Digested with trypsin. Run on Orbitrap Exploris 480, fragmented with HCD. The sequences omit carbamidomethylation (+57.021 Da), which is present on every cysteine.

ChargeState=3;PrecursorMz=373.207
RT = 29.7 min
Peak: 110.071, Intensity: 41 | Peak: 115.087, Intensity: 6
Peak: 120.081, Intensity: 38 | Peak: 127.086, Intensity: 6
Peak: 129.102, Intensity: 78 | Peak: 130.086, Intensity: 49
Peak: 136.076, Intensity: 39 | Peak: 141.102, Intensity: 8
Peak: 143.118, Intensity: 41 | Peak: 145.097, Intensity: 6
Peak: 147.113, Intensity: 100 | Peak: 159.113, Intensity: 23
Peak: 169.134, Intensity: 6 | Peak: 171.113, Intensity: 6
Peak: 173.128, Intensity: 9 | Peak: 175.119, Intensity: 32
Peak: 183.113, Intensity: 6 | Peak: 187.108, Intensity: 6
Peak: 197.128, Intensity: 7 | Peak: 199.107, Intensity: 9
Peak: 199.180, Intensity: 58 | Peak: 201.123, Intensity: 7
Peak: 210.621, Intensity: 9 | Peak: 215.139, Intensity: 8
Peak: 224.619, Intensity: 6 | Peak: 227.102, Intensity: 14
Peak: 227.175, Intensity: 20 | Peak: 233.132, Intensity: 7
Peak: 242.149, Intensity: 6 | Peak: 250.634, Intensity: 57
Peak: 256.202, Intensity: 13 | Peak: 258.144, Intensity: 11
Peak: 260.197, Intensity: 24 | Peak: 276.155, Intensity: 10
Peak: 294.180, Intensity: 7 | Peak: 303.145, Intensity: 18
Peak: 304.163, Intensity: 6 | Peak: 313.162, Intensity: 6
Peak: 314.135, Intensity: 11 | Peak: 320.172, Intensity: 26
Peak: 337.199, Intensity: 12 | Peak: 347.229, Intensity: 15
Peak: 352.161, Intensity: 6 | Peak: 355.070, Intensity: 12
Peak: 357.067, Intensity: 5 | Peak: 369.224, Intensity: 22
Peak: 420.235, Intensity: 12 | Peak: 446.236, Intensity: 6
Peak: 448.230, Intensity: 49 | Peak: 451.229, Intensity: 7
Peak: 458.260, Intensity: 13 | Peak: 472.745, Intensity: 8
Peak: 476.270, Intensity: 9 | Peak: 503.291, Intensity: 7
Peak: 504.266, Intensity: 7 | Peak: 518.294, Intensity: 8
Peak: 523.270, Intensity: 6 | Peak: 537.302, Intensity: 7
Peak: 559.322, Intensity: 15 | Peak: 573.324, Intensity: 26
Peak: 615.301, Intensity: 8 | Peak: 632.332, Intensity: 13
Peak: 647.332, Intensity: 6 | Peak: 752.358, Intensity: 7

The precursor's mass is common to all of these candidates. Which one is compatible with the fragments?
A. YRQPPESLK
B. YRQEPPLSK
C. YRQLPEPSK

Select A (YRQPPESLK). Matched b and y ions: 8 for A, 5 for B and 4 for C.

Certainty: 99%
Annotation:
y(1)-H2O 129.102
y(1)-NH3 130.086
imm(Y) 136.076
y(1) 147.113
b(3)(2+) 224.619
y(2) 260.197
b(2)-NH3 303.145
PES internal 314.135
b(2) 320.172
y(3) 347.229
a(3) 420.235
b(3) 448.230
y(4)-H2O 458.260
y(4) 476.270
y(5) 573.324